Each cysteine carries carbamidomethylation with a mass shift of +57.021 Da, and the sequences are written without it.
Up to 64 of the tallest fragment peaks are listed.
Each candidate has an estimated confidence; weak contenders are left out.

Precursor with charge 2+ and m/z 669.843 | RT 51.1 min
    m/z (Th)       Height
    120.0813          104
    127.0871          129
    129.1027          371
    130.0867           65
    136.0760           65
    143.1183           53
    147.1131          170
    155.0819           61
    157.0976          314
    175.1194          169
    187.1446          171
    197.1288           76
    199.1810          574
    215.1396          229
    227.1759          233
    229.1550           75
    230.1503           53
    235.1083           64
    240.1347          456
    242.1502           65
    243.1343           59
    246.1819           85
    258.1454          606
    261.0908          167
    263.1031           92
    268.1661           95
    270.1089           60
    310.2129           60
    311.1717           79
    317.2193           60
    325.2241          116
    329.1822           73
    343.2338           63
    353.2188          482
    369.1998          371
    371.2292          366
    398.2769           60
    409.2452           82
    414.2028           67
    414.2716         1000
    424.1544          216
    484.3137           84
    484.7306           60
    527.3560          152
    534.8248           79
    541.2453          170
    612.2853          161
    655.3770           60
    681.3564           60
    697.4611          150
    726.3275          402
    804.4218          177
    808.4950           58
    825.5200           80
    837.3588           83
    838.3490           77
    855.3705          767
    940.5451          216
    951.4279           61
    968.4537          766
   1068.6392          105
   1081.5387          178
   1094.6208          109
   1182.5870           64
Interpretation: [+43.0058]-LTIIENAGDGHR
Confidence in the match: 90%
Other possibilities: none
Molecular formula: C55H91N19O20
Theoretical neutral mass: 1337.6688 Da
Share of listed intensity explained: 63%
Backbone bonds with an ion: 9 of 11
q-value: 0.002
Residues the ladder does not order: G8-D9, G10-H11
Fragment assignments: 129.10 -> a1, 157.10 -> b1, 175.12 -> y1, 187.14 -> internal-TI-CO, 197.13 -> internal-TI-H2O, 199.18 -> internal-II-CO, 215.14 -> internal-TI, 227.18 -> internal-II, 230.15 -> a2, 240.13 -> b2-H2O, 243.13 -> internal-IE, 258.15 -> b2, 343.23 -> a3, 353.22 -> b3-H2O, 369.20 -> y3, 371.23 -> b3, 484.31 -> b4, 484.73 -> y9++, 541.25 -> y5, 612.29 -> y6, 726.33 -> y7, 837.36 -> y8-H2O, 838.35 -> y8-NH3, 855.37 -> y8, 951.43 -> y9-NH3, 968.45 -> y9, 1081.54 -> y10, 1182.59 -> y11

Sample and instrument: Sample: Actinia fragacea. Digest: trypsin. Precursors were fragmented using HCD; instrument: Q Exactive HF.